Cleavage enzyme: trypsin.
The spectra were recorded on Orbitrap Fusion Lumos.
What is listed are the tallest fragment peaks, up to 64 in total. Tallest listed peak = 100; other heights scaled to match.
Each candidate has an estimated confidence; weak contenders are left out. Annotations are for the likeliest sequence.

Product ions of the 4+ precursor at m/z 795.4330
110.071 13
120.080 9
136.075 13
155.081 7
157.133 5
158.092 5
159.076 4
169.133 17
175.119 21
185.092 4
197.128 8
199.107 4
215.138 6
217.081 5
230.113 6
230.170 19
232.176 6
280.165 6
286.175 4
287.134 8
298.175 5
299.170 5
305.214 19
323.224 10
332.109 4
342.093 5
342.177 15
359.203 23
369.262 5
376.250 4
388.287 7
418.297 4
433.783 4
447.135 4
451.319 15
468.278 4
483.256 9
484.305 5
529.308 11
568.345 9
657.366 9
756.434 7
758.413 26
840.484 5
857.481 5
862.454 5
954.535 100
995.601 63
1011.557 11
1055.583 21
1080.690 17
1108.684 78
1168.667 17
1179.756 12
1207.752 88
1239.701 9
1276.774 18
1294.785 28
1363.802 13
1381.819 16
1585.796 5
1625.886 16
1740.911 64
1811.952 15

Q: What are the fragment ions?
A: 175.119 is y1+, 359.203 is y3+, 529.308 is y5+, 657.366 is y6+, 758.413 is y7+, 857.481 is y8+, 954.535 is y9+, 1055.583 is y10+, 1168.667 is y11+, 1239.701 is y12+, 369.262 is b1++, 433.783 is b2++, 995.601 is b3+, 1108.684 is b4+, 1207.752 is b5+, 1294.785 is b6+, 1381.819 is b7+, 1625.886 is b9+, 1740.911 is b10+, 1811.952 is b11+, 158.092 is y1-NH3+, 342.177 is y3-NH3+, 1276.774 is b6-H2O+, 1363.802 is b7-H2O+, 862.454 is b10-NH3++, 1080.690 is a4+, 1179.756 is a5+, 169.133 is internal PV-CO, 185.092 is internal PS, 197.128 is internal PV, 199.107 is internal TP, 215.138 is internal LT, 217.081 is internal SE, 230.113 is internal TQ, 280.165 is internal TPV-H2O, 286.175 is internal ALT, 287.134 is internal TQG, 298.175 is internal TPV, 299.170 is internal QGL, 332.109 is internal SED, 447.135 is internal SEDD, 483.256 is internal PVTQG, 305.214 is whole tag

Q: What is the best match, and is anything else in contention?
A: (+304.21)-K(+304.21)EELVSSEDDAQALTPVTQGLPSR [99%]